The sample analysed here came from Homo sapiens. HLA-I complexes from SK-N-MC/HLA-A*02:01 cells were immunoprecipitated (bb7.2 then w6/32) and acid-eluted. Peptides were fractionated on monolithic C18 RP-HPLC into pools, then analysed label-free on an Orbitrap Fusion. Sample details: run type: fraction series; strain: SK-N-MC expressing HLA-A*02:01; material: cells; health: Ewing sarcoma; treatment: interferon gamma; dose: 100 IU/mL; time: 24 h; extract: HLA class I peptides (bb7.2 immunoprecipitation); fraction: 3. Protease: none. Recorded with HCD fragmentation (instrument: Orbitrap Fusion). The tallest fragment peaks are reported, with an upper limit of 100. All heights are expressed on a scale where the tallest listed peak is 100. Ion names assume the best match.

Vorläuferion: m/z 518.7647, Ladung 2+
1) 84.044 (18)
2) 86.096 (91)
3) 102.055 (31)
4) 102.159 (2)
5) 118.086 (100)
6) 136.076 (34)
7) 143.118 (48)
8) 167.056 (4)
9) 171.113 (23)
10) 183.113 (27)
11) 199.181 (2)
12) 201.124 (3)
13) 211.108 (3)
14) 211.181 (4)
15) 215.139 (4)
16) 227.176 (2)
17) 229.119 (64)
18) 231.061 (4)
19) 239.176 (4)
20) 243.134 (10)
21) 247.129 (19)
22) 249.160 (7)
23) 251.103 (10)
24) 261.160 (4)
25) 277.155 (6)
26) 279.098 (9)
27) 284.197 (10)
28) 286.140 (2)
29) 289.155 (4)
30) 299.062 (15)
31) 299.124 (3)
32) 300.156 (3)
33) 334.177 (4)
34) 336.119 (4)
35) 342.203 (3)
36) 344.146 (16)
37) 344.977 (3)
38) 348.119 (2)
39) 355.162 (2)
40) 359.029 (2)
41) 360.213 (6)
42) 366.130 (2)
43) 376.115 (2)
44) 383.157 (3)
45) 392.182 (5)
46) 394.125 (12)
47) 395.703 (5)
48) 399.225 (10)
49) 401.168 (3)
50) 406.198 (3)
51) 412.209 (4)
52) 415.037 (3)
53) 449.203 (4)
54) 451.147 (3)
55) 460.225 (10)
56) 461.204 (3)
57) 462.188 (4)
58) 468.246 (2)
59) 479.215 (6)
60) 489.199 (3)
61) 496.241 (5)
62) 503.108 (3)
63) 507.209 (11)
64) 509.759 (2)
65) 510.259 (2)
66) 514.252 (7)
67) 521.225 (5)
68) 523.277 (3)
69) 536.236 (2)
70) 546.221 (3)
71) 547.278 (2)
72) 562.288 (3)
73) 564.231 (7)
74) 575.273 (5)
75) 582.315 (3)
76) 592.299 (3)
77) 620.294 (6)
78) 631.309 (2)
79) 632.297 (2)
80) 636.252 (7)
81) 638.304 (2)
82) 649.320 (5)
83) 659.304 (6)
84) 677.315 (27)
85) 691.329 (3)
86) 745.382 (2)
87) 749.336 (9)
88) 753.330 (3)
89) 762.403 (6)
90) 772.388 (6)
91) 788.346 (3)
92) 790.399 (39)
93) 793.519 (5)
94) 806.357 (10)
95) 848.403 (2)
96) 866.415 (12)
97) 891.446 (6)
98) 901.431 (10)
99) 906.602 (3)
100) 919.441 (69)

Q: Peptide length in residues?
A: A total of 9 residues.

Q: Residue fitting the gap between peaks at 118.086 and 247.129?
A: Here the gap is 129.043, a match for glutamate (E) with its residue mass of 129.043.

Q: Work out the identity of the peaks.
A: y1 +V 118.09; y2 +E 247.13; y3 +L 360.21; y4 +Y 523.28; y5 +D 638.30; y6 +D 753.33; y7 +L 866.42; b2 +GL 171.11; b3 +L 284.20; b4 +D 399.23; b5 +D 514.25; b6 +Y 677.32; b7 +L 790.40; b8 +E 919.44; y2-H2O 229.12; y3-H2O 342.20; y5-H2O 620.29; y7-H2O 848.40; b5-H2O 496.24; b6-H2O 659.30; b7-H2O 772.39; b8-H2O 901.43; a2 143.12; a6 649.32; a7 762.40; a8 891.45; p-H2O++ 509.76; int. LL-CO 199.18; int. LE-CO 215.14; int. LL 227.18; int. DD 231.06; int. LE 243.13; int. YL-CO 249.16; int. DY-CO 251.10; int. YL 277.16; int. DY 279.10; int. LDD 344.15; int. DYL 392.18; int. DDY 394.13; int. YLE 406.20; int. LDDY 507.21; int. DYLE 521.23; imm. E-H2O 84.04; imm. L/I 86.10; imm. E 102.06; imm. Y 136.08; p-H2O++ isotope 510.26

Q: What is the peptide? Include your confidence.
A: {"GLLDDYLEV": 0.99}

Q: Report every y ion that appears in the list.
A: y1, y2, y3, y4, y5, y6 and y7.

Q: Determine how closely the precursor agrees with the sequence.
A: Since the calculated m/z is 518.7635, the error works out to +2.3 ppm.